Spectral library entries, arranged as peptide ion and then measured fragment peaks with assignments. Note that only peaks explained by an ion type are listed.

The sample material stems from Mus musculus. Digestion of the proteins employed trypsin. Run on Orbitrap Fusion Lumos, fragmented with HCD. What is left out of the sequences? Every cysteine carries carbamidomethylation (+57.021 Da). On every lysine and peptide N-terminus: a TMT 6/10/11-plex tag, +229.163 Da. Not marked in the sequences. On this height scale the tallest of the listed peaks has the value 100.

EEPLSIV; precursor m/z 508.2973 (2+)
173.13/15 int LS-CO
201.12/4 int LS
230.17/10 tag ion
231.17/7 y(2)
280.17/5 int PLS-H2O
298.18/1 int PLS
331.22/4 a(1)
359.21/23 b(1)
460.26/14 a(2)
470.25/7 b(2)-H2O
488.26/100 b(2)
585.31/39 b(3)
670.40/27 a(4)
698.39/47 b(4)
757.43/26 a(5)
767.41/90 b(5)-H2O
785.42/46 b(5)
870.51/2 a(6)
880.50/1 b(6)-H2O
898.51/1 b(6)
Conf.: 0.95

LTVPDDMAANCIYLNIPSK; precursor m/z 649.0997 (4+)
133.04/3 imm C(cam)
136.08/13 imm Y
200.14/3 int LN-CO
213.09/3 int PD
228.13/3 int LN
230.17/15 tag ion
246.13/3 int CI-CO
249.16/4 int IY-CO
274.12/3 int CI
275.08/5 int NC
277.15/4 int IY
280.68/18 y(3)++
328.11/15 int PDD
343.25/5 b(1)
346.12/3 int ANC
376.28/28 y(1)
388.16/5 int NCI
391.20/3 int YLN
426.29/3 b(2)-H2O
444.30/16 b(2)
463.31/31 y(2)
515.38/5 a(3)
525.36/5 b(3)-H2O
542.35/2 y(3)-H2O
543.37/43 b(3)
560.36/100 y(3)
673.44/5 y(4)
755.45/10 b(5)
787.49/4 y(5)
870.48/78 b(6)
900.57/2 y(6)
1001.52/16 b(7)
1063.63/4 y(7)
1072.55/15 b(8)
1143.59/8 b(9)
1257.64/5 b(10)
1417.66/3 b(11)
Conf.: 0.99

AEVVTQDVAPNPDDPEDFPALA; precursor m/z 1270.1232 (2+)
141.10/9 int AP-CO
169.10/22 int AP
185.13/2 y(2)-H2O
199.11/2 int PE-CO
203.14/5 y(2)
212.10/9 int PN
213.09/3 int PD
227.10/4 int PE
230.17/7 tag ion
245.13/2 int FP
282.18/8 int PAL
301.21/6 b(1)
316.17/3 int FPA
324.12/2 int DPE-H2O
328.11/16 int PDD
342.13/20 int DPE
345.14/2 int TQD
371.23/10 y(4)
402.25/3 a(2)
424.18/2 int PNPD
429.25/3 int FPAL
430.25/26 b(2)
442.16/3 int NPDD
457.16/4 int DDPE
489.20/5 int PEDF
501.32/8 a(3)
518.30/3 y(5)
529.32/33 b(3)
539.21/9 int PNPDD
554.21/4 int PDDPE
600.39/3 a(4)
628.39/36 b(4)
669.24/15 int PDDPED
711.42/4 b(5)-H2O
729.43/15 b(5)
829.50/3 a(6)
839.48/3 b(6)-H2O
857.49/13 b(6)
954.51/4 b(7)-H2O
955.49/3 b(7)-NH3
972.52/100 b(7)
1043.59/10 a(8)
1071.59/44 b(8)
1124.61/4 b(9)-H2O
1142.63/48 b(9)
1325.73/3 a(11)
1353.72/7 b(11)
1680.83/3 b(14)
Conf.: 0.99

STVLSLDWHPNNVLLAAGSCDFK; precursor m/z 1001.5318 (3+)
159.09/15 imm W
212.10/8 int PN
230.17/30 tag ion
316.15/2 int SLD
317.20/5 b(1)
324.15/5 int WH
326.15/20 int PNN
376.28/18 y(1)
418.25/10 b(2)
425.21/11 int PNNV
489.32/3 a(3)
499.31/2 b(3)-H2O
517.32/16 b(3)
523.34/31 y(2)
538.30/5 int PNNVL
602.41/2 a(4)
630.40/18 b(4)
634.84/5 b(9)++
638.37/5 y(3)
689.44/2 a(5)
699.42/7 b(5)-H2O
717.43/17 b(5)
797.41/9 b(12)++
797.92/13 b(12)++ iso1
798.40/7 y(4)
802.52/2 a(6)
812.51/3 b(6)-H2O
830.52/8 b(6)
846.95/7 b(13)++
885.43/7 y(5)
903.49/4 b(14)++
903.99/7 b(14)++ iso1
942.45/20 y(6)
945.54/100 b(7)
1013.49/20 y(7)
1084.53/28 y(8)
1103.63/11 a(8)
1131.62/25 b(8)
1197.61/17 y(9)
1240.69/8 a(9)
1268.68/9 b(9)
1310.70/12 y(10)
1409.76/3 y(11)
1410.77/4 y(11) iso1
1734.90/5 y(14)
1735.90/8 y(14) iso1
Conf.: 0.99

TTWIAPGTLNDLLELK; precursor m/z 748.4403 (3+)
155.08/5 int PG
187.14/2 int TL-CO
215.14/3 int TL
228.13/4 int LN
230.08/4 int ND
230.17/14 tag ion
238.12/13 int PGT-H2O
243.13/2 int LE
256.13/10 int PGT
331.22/5 b(1)
343.16/8 int LND
369.21/2 int PGTL
376.28/41 y(1)
414.26/2 b(2)-H2O
432.27/15 b(2)
483.26/5 int PGTLN
489.36/39 y(2)
590.35/11 a(3)
598.28/25 int PGTLND
600.33/5 b(3)-H2O
600.39/7 y(3)-H2O
618.34/43 b(3)
618.40/47 y(3)
703.43/10 a(4)
731.43/58 b(4)
731.49/37 y(4)
774.47/5 a(5)
802.47/100 b(5)
844.57/8 y(5)
956.54/4 b(7)
959.60/6 y(6)
1029.59/2 a(8)
1039.58/6 b(8)-H2O
1040.58/6 b(8)-H2O iso1
1057.59/8 b(8)
1073.64/7 y(7)
1399.74/4 b(11)
1400.74/5 b(11) iso1
Conf.: 0.99